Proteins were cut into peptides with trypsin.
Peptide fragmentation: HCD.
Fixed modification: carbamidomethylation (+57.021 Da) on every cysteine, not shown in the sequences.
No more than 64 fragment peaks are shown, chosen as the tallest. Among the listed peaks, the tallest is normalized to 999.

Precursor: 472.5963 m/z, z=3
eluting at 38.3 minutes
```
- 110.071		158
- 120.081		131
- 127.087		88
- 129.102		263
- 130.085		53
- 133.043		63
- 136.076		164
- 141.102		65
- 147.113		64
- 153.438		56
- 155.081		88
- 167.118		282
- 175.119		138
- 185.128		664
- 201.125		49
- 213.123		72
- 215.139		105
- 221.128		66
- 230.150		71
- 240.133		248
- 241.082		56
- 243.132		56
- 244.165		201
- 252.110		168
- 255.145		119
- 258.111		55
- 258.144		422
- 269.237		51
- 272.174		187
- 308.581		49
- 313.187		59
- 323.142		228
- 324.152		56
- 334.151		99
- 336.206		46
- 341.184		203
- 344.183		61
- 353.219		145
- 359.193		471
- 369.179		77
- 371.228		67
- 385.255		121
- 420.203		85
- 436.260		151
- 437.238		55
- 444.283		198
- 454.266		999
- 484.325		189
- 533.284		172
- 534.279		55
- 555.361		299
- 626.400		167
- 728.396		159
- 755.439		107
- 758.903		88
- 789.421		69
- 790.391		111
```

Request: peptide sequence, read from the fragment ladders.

The uncharged mass of the precursor at m/z 472.5963 (3+) is 1414.767 Da.

y series from the C-terminal end, starting value H2O + H+ (19.018):
y1 175.119: +156.101 = R
y2 272.174: +97.055 = P
y3 385.255: +113.081 = L/I
y4 484.325: +99.070 = V
y5 555.361: +71.036 = A
y6 626.400: +71.039 = A
y7 755.439: +129.039 = E
Delta (MH+ - last y): 660.34 = a stretch that the mass alone does not identify

The b series is read from the N-terminus and starts from a proton (1.007):
b2 252.110: +251.103 = tentatively H + N, order unknown
b3 323.142: +71.032 = A
b4 420.203: +97.061 = P
b5 533.284: +113.081 = L/I
b7 790.391: +257.107 = tentatively A + W, or E + Q, order unknown

Across the two ladders, b 533.284 to the complement of y 755.439: 128.06 = Q

The steps fix <gap 251.103>APLQEAAVLPR, where a mass stands for residues that they leave open. Each L may be isoleucine.

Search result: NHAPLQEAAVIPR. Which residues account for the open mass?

251.103 Da is NH, whose residues add up to 251.102.
Peptide mass: 1414.768 Da (calculated).

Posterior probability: 0.99
Annotation: y1 +R at 175.119, y2 +P at 272.174, y3 +I at 385.255, y4 +V at 484.325, y5 +A at 555.361, y6 +A at 626.400, y7 +E at 755.439, b2 +NH at 252.110, b3 +A at 323.142, b4 +P at 420.203, b5 +L at 533.284, b7 +QE at 790.391, y2-NH3 at 255.145, b5-H2O^2 at 258.144, imm. H at 110.071